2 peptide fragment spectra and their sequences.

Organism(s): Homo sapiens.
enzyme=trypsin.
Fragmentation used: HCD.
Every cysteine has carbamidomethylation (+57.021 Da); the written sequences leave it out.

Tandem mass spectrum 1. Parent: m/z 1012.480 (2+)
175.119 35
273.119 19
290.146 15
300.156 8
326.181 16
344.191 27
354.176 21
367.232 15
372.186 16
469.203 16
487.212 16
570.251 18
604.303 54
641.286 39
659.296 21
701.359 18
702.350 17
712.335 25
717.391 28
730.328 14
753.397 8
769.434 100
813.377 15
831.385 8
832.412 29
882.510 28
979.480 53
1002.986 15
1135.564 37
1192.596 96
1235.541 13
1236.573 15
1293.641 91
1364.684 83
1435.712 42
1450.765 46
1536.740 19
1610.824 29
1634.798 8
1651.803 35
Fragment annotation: y1 +R (175.119), y2 +D (290.146), y5 +SNL (604.303), y6 +I (717.391), y7 +D (832.412), y8 +F (979.480), y10 +GV (1135.564), y11 +G (1192.596), y12 +T (1293.641), y13 +A (1364.684), y14 +A (1435.712), y15 +T (1536.740), y16 +D (1651.803), b4 (273.119), b5 +V (372.186), b6 +D (487.212), b8 +TA (659.296), b9 +A (730.328), b10 +T (831.385), b5-H2O (354.176), b6-H2O (469.203), b7-H2O (570.251), b8-H2O (641.286), b9-H2O (712.335), b10-H2O (813.377), a5 (344.191), precursor-H2O(2+) (1002.986)
Match: GTGGVDTAATGGVFDISNLDR with an M+1 precursor (0.90)
Modified residues: none | Taxon: Homo sapiens

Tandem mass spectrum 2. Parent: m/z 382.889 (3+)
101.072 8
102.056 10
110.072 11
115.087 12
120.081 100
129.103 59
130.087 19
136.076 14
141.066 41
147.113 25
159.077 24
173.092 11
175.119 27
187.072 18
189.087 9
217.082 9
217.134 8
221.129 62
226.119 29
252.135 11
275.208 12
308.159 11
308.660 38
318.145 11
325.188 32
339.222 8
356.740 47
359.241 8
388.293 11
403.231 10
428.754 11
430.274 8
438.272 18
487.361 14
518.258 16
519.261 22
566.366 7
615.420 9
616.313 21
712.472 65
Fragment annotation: y1 +K (147.113), y2 +K (275.208), y3 +L (388.293), y4 +V (487.361), y5 +Q (615.420), y6 +P (712.472), y6(2+) (356.740), y7(2+) +F (430.274), b2 +AD (187.072), y1-H2O (129.103), y1-NH3 (130.087), a2 (159.077), internal PQV (325.188), internal PQVL (438.272), internal PQVLK (566.366), immonium Q (101.072), immonium F (120.081)
Match: ADTFPQVLKK (0.99)
Modified residues: none | Taxon: Homo sapiens